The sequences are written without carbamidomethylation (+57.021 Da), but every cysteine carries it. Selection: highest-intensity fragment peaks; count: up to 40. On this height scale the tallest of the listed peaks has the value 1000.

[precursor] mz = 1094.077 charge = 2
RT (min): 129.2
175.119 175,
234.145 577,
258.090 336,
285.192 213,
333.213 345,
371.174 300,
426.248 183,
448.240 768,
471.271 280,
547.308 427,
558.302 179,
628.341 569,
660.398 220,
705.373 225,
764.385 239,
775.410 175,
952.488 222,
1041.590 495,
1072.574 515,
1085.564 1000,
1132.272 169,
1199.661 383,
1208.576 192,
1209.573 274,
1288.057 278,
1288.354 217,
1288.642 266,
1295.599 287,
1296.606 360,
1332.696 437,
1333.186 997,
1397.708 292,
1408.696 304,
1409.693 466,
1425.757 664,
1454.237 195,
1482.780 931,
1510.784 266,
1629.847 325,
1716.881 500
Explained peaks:
y2: 234.145
y3: 333.213
y4: 448.240
y5: 547.308
y6: 660.398
y10: 1041.590
y12: 1199.661
y14: 1425.757
y15: 1482.780
y16: 1629.847
y17: 1716.881
b2: 285.192
b3: 471.271
b4: 558.302
b5: 705.373
b14(2+): 764.385
precursor-NH3(2+): 1085.564
Leading candidate: (+43.01)-KIWSFGPEGTGPNLLVDVSK
Conf.: 55%
Alternative assignments: K(+43.01)IWSFGPEGTGPNLLVDVSK, 35%
The peaks do not settle the modification site.
Observed mass: 2186.139 Da

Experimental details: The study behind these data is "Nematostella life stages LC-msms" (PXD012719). Organism of origin: Nematostella vectensis. Protease used: trypsin. Acquisition details: instrument Q Exactive, fragmentation HCD.